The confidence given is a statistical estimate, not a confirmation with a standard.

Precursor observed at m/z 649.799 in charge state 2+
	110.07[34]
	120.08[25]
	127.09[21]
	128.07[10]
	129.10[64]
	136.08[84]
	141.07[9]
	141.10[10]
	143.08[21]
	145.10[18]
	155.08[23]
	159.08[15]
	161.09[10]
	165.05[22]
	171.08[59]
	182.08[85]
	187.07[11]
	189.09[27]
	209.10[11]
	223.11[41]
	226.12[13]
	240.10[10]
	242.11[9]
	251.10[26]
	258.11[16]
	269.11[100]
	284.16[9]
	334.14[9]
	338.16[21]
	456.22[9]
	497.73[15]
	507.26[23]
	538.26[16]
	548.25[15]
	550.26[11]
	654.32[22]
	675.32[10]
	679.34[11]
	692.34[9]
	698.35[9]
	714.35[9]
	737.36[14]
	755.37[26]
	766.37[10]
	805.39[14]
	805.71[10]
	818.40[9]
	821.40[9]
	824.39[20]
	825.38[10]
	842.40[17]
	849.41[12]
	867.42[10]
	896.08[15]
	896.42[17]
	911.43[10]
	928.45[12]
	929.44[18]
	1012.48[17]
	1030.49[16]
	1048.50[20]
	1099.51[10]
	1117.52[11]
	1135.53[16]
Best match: YSKQFTSSTSY - 99%
Modifications: none
Formula: C58H83N13O21
Bonds covered: 9 of 10
Organism: Homo sapiens
Residues the ladder does not order: K3-Q4
Fragment ions: y1 182.08, y2 269.11, y9 1048.50, y10 1135.53, b2 251.10, b4 507.26, b5 654.32, b6 755.37, b7 842.40, b8 929.44, b9 1030.49, b10 1117.52, b6-H2O 737.36, b7-H2O 824.39, b7-NH3 825.38, b8-H2O 911.43, b8-H2O²⁺ 456.22, b9-H2O 1012.48, b10-H2O 1099.51, b10-H2O²⁺ 550.26, a2 223.11, internal-TS-CO 161.09, internal-TS-H2O 171.08, internal-TS 189.09, imm. F 120.08, imm. Y 136.08

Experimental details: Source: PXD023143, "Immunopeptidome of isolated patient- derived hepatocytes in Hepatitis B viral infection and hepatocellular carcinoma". The analysed material came from Homo sapiens. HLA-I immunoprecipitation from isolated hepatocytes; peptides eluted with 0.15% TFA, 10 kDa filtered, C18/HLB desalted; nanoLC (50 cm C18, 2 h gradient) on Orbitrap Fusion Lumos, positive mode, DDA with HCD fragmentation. Sample conditions: extract: HLA-I bound peptides (immunoprecipitation). These are peptides measured without any protease digest. Measured on Orbitrap Fusion Lumos (HCD).